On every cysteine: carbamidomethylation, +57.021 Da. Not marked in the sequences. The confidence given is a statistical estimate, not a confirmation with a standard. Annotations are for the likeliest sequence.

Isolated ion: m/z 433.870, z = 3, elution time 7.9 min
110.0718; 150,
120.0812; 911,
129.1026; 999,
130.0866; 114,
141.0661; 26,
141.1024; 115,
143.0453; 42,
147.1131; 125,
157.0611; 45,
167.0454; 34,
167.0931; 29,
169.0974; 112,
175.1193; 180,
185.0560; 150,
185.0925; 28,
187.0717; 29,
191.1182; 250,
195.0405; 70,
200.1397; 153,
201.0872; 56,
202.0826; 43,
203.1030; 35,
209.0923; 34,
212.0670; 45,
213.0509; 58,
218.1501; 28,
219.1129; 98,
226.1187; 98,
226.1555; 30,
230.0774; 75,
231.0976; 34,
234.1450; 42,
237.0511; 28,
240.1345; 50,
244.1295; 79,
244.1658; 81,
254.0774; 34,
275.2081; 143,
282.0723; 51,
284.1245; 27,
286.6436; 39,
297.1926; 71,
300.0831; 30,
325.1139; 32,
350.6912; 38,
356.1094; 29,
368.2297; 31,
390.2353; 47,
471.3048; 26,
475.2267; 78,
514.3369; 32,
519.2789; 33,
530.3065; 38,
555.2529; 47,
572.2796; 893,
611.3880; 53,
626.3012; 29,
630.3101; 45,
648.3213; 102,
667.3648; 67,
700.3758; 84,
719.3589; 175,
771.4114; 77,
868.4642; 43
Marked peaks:
y1 +R 175.1193
y4 +GNE 475.2267
y5 +P 572.2796
y5++ 286.6436
y6 +K 700.3758
y6++ 350.6912
y7 +A 771.4114
y8 +P 868.4642
b2 +DN 230.0774
y5-NH3 555.2529
b2-H2O 212.0670
b2-NH3 213.0509
b3-NH3 300.0831
a2 202.0826
int DPA 284.1245
int PAK 297.1926
Proposed peptide: DNSDPAKPGNER (confidence 99%)
Monoisotopic mass: 1298.5851 Da
From protein: Hepatoma-derived growth factor-related protein 2 (Hdgfl2, Q3UMU9)
Organism: Mus musculus

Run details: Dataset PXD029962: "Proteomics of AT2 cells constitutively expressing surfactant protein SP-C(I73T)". Sample: Mus musculus. Sample details: strain: C57BL/6J; material: isolated lung alveolar type 2 cells; genotype: Sftpc I73T knock-in (I73T/CreERT). Digested with trypsin. Note that the data were acquired on Q Exactive HF with HCD fragmentation.